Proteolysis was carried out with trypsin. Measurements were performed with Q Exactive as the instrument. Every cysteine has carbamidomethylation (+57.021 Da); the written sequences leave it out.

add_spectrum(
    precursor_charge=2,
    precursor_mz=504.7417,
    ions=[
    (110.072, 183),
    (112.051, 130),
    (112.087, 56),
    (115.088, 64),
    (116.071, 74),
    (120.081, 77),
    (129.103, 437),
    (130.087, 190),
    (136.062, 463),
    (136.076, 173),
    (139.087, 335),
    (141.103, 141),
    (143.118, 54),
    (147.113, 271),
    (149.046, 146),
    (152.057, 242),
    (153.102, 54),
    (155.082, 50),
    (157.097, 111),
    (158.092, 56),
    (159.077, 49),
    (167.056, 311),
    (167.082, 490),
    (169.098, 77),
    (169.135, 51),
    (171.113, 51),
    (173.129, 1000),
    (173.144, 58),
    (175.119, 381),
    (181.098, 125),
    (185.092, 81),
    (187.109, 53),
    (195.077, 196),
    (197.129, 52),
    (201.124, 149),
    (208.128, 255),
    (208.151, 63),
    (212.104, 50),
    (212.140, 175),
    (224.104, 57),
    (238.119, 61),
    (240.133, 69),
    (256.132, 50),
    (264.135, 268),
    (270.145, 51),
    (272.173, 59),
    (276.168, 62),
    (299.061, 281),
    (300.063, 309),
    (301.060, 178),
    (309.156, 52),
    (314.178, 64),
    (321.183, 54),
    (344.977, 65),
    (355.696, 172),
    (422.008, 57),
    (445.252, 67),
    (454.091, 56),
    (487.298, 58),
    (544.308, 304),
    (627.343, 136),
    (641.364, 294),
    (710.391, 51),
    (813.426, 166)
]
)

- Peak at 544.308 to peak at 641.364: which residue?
  For a gap of 97.056, the match is proline (P), with residue mass 97.053.

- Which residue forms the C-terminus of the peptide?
  K = lysine.

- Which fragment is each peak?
  129.103 -> y1-H2O; 130.087 -> y1-NH3; 147.113 -> y1; 173.129 -> a2; 201.124 -> b2; 270.145 -> b3-H3PO4; 309.156 -> PPN internal; 321.183 -> y6++; 355.696 -> y7-H3PO4++; 544.308 -> y5; 641.364 -> y6; 710.391 -> y7-H3PO4

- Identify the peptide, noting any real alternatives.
  SIS[+79.9663]PPNSVK (prob. 99%)

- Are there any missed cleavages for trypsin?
  Missed sites: 0.

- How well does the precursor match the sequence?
  Referenced to the computed m/z of 504.7417, the error is 0.0 ppm.